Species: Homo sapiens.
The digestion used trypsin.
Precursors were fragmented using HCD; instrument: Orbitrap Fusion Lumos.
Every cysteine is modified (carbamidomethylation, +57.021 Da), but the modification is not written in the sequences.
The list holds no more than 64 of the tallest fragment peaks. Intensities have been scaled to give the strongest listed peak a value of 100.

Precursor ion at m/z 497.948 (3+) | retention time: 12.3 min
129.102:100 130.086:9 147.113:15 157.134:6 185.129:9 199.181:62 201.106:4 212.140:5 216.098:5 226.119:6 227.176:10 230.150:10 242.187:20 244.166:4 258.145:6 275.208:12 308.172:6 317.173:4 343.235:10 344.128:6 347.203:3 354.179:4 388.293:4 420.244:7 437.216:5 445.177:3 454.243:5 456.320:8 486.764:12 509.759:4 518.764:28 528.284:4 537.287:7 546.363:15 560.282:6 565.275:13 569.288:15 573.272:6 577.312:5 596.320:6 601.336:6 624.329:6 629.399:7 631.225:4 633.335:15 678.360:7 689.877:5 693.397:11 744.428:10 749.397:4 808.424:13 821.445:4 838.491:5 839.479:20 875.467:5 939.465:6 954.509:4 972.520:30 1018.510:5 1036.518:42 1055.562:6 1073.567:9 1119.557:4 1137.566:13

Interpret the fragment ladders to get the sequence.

Neutral mass 1490.822 Da (precursor m/z 497.948, 3+).

y series | from C-terminus | start H2O + H+ (19.018):
y1 147.113: +128.095 = K
y2 275.208: +128.095 = K
y3 388.293: +113.085 = L/I
y5 546.363: +158.070 = a gap that fits A + S, or G + T (order open)
y6 693.397: +147.034 = M(+15.99)
y7 808.424: +115.027 = D
y8 939.465: +131.041 = M
y9 1036.518: +97.053 = P
y10 1137.566: +101.048 = T
Gap between the last y ion and the whole peptide (MH+): 354.26 = a gap, not read here

b-ion series, N-terminus onward, starting at 1.007 (a proton):
b2 227.176: +226.169 = a gap consistent with L/I + L/I
b4 456.320: +229.144 = a gap that fits K + T (order open)

Across the two ladders, b 227.176 to the complement of y 1137.566: 128.09 = K

Sequence with mass gaps: <226.169>KTPMDM[Oxidation]<158.070>LKK. I and L are not distinguished.

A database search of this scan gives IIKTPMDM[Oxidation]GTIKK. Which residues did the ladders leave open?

II accounts for the 226.169 gap (calc. 226.168).
GT accounts for the 158.070 gap (calc. 158.069).
Peptide mass: 1490.820 Da (calculated).

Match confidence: 0.99
Annotation: 129.102 (y1-H2O), 130.086 (y1-NH3), 147.113 (y1), 199.181 (a2), 212.140 (int KT-H2O), 227.176 (b2), 230.150 (int KT), 242.187 (int IK), 275.208 (y2), 343.235 (int IKT), 344.128 (int PMD), 347.203 (y6++), 388.293 (y3), 445.177 (int TPMD), 456.320 (b4), 486.764 (y9-CH4SO++), 509.759 (y9-H2O++), 518.764 (y9++), 537.287 (y10-CH4SO++), 546.363 (y5), 560.282 (y10-H2O++), 569.288 (y10++), 601.336 (y11-CH4SO++), 624.329 (y11-H2O++), 629.399 (y6-CH4SO), 633.335 (y11++), 689.877 (y12++), 693.397 (y6), 744.428 (y7-CH4SO), 808.424 (y7), 875.467 (y8-CH4SO), 939.465 (y8), 972.520 (y9-CH4SO), 1018.510 (y9-H2O), 1036.518 (y9), 1073.567 (y10-CH4SO), 1119.557 (y10-H2O), 1137.566 (y10)